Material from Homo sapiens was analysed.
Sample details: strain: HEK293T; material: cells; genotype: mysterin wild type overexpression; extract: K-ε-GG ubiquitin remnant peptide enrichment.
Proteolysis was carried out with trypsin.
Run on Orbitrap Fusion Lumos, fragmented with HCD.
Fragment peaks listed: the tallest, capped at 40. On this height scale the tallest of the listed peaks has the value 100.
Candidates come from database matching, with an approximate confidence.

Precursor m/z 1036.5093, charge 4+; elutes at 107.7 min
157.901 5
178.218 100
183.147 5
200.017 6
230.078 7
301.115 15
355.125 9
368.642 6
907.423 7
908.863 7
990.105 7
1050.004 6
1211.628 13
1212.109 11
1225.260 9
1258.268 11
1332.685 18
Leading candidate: DNAAVDGISLHLQDIC(+57.02)PLLYSTDDAIC(+57.02)SK(+114.04)ANELLQR
How sure: tentative, 60%
Neutral mass: 4142.008 Da
Ions assigned: 230.08 [b2]; 301.12 [b3]; 355.13 [b4-NH3]; 1332.69 [y10]